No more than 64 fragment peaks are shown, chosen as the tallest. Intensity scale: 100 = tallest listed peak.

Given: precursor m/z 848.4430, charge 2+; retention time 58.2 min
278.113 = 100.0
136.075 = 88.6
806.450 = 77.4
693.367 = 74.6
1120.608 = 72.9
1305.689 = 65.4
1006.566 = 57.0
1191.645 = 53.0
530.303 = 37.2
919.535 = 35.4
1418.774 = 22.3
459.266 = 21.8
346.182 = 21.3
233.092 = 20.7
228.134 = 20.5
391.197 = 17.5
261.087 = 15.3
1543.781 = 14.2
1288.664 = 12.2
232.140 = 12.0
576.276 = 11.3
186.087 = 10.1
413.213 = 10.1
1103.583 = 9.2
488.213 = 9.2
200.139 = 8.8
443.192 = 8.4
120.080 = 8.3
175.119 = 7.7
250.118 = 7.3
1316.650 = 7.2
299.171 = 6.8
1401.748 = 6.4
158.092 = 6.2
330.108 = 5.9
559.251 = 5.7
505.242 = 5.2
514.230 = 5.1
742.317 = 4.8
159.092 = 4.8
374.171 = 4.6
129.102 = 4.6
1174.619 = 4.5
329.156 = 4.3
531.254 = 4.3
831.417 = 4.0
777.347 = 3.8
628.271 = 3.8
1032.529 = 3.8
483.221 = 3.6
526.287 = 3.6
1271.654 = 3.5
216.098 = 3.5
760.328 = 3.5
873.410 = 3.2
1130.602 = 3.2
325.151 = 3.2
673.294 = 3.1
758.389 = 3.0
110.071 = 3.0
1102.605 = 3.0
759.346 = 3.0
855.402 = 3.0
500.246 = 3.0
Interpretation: YNLNANSIIYALNGR, 0.99
Calculated mass: 1694.8740 Da | Error: -1.5 ppm | Bond coverage: 13 of 14 | Measured neutral mass: 1694.871 Da | Cleavage: one end was not made by the enzyme
Fragment matches: 136.075 (Imm-Y) | 158.092 (y1-NH3) | 175.119 (y1) | 186.087 (NA internal) | 200.139 (NL-CO internal) | 228.134 (NL internal) | 232.140 (y2) | 250.118 (a2) | 261.087 (b2-NH3) | 278.113 (b2) | 299.171 (LNA internal) | 329.156 (y3-NH3) | 346.182 (y3) | 374.171 (b3-NH3) | 391.197 (b3) | 413.213 (NLNA internal) | 459.266 (y4) | 488.213 (b4-NH3) | 505.242 (b4) | 530.303 (y5) | 559.251 (b5-NH3) | 576.276 (b5) | 673.294 (b6-NH3) | 693.367 (y6) | 759.346 (b7-H2O) | 760.328 (b7-NH3) | 777.347 (b7) | 806.450 (y7) | 873.410 (b8-NH3) | 919.535 (y8) | 1006.566 (y9) | 1102.605 (y10-H2O) | 1103.583 (y10-NH3) | 1120.608 (y10) | 1174.619 (y11-NH3) | 1191.645 (y11) | 1288.664 (y12-NH3) | 1305.689 (y12) | 1401.748 (y13-NH3) | 1418.774 (y13)

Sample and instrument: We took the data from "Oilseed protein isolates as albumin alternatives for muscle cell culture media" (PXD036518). Sample conditions: organism: Glycine max; material: soybean protein isolate; extract: alkaline extraction, acid precipitation, soluble at pH 7.2, ultrafiltration 3 kDa. Protease for the digest: trypsin. Data were collected with HCD fragmentation on Orbitrap Exploris 480.